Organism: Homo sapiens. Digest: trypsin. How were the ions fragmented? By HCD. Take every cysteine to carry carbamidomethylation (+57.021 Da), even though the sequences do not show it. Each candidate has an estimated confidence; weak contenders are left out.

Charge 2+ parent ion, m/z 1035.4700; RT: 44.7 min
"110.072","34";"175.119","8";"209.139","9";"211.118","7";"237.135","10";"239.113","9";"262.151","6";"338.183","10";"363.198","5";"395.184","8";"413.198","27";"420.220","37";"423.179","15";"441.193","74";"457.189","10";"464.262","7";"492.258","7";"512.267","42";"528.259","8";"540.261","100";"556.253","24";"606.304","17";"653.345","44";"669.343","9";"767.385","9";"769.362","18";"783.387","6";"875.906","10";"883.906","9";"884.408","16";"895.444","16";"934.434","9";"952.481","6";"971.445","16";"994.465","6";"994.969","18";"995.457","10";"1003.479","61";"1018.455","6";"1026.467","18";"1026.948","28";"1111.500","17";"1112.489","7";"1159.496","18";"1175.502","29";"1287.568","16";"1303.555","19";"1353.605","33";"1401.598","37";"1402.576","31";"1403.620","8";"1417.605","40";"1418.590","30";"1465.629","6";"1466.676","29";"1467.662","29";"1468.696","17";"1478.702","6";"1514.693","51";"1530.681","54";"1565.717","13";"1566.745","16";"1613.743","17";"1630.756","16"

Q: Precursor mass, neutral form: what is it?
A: It comes to 2068.925 Da, via (m/z − 1.00728) × 2.

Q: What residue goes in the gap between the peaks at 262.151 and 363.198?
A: For a gap of 101.047, the match is threonine (T), with residue mass 101.048.

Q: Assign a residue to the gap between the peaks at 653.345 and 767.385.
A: The separation is 114.040, consistent with asparagine (N) at residue mass 114.043.

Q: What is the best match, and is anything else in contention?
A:
1) AMTHVINQGM(+15.99)AMYWGTSR [good]
2) AMTHVINQGMAM(+15.99)YWGTSR [speculative]

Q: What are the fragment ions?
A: y1 +R = 175.119, y2 +S = 262.151, y3 +T = 363.198, y4 +G = 420.220, y5 +W = 606.304, y6 +Y = 769.362, y8 +AM = 971.445, y10 +GM(+15.99) = 1175.502, y11 +Q = 1303.555, y12 +N = 1417.605, y13 +I = 1530.681, y15(2+) +HV = 883.906, y16(2+) +T = 934.434, b4 = 441.193, b5 +V = 540.261, b6 +I = 653.345, b7 +N = 767.385, b8 +Q = 895.444, y10-64 = 1111.500, y12-64 = 1353.605, y13-64 = 1466.676, b4-18 = 423.179, a4 = 413.198, a5 = 512.267, precursor-64(2+) = 1003.479, precursor-18(2+) = 1026.467, precursor-17(2+) = 1026.948, int. HV-28 = 209.139, int. TH-28 = 211.118, int. HV = 237.135, int. TH = 239.113, int. THV = 338.183, int. HVIN = 464.262, H immonium = 110.072, y15(2+) isotope = 884.408

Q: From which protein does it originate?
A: Voltage-gated potassium channel subunit beta-1 (KCNAB1, Q14722), residues 224 to 241; number of other genes with the same peptide: 1.